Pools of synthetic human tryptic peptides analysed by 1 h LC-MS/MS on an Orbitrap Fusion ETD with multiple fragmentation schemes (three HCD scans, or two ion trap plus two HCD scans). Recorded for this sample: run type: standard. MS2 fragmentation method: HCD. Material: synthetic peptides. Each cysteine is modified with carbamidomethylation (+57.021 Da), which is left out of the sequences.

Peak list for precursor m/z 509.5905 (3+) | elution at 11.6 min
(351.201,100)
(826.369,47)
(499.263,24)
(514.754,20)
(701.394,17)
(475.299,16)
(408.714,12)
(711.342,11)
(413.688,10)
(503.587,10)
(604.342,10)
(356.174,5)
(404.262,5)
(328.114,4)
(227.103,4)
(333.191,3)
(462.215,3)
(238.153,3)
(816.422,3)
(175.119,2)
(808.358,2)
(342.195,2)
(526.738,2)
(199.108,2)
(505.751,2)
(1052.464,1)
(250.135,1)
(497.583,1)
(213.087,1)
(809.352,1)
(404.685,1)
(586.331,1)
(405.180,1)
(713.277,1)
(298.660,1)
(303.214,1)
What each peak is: y1 +R (175.12); y2 +K (303.21); y3 +T (404.26); y4 +A (475.30); y4(2+) (238.15); y5 +E (604.34); y6 +P (701.39); y6(2+) (351.20); y7 +D (816.42); y7(2+) (408.71); y9(2+) +PD (514.75); b4 (499.26); b4(2+) (250.14); b5(2+) +P (298.66); b6 +D (711.34); b6(2+) (356.17); b7 +D (826.37); b7(2+) (413.69); b8(2+) +P (462.22); b9 +E (1052.46); b9(2+) (526.74); y5-18 (586.33); y6-18(2+) (342.20); y9-18(2+) (505.75); b7-18 (808.36); b7-18(2+) (404.69); b7-17(2+) (405.18); precursor-18(3+) (503.59); int. PE-28 (199.11); int. DP (213.09); int. PE (227.10); int. DPD (328.11)
Sequences that fit:
- IRNDPDDPEATKR 99%
Matched intensity: 98%
Cleavages seen: 9 of 12